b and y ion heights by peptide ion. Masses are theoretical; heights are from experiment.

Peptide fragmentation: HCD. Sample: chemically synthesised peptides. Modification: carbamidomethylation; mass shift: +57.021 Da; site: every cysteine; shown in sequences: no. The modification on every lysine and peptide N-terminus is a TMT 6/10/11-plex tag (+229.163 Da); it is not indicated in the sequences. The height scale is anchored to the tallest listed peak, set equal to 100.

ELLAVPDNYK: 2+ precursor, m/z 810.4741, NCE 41
359.213 93% = b1 / 376.276 37% = y1
472.297 83% = b2 / 539.339 16% = y2
585.381 98% = b3 / 653.382 35% = y3
656.418 100% = b4 / 755.486 18% = b5
768.409 7% = y4 / 865.462 52% = y5
964.530 6% = y6 / 967.566 2% = b7
1035.567 4% = y7 / 1148.651 2% = y8
1261.735 1% = y9

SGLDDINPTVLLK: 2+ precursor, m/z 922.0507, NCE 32
317.202 13% = b1 / 374.224 7% = b2
376.276 62% = y1 / 487.308 15% = b3
489.360 38% = y2 / 602.335 60% = b4
602.444 48% = y3 / 701.512 12% = y4
717.362 100% = b5 / 802.560 4% = y5
830.446 35% = b6 / 899.613 71% = y6
944.489 74% = b7 / 1013.656 31% = y7
1041.541 3% = b8 / 1126.740 34% = y8
1142.589 12% = b9 / 1354.742 17% = b11
1356.794 7% = y10 / 1467.826 13% = b12
1526.899 5% = y12

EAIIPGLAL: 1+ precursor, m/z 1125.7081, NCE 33
359.213 9% = b1 / 430.250 33% = b2
470.297 11% = y5 / 543.334 100% = b3
583.381 3% = y6 / 656.418 83% = b4
753.471 1% = b5 / 810.492 5% = b6
923.576 5% = b7 / 994.613 2% = b8

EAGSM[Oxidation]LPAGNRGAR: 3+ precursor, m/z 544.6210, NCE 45
175.119 41% = y1 / 230.143 2% = y4 2+
246.156 3% = y2 / 287.164 3% = y5 2+
303.178 16% = y3 / 315.675 6% = y6 2+
351.194 3% = y7 2+ / 359.213 30% = b1
399.720 42% = y8 2+ / 430.250 19% = b2
456.262 10% = y9 2+ / 459.279 4% = y4
487.271 35% = b3 / 573.322 6% = y5
574.303 100% = b4 / 630.343 12% = y6
637.325 1% = y13 2+ / 701.380 6% = y7
721.339 16% = b5 / 798.433 27% = y8
834.423 2% = b6 / 911.517 3% = y9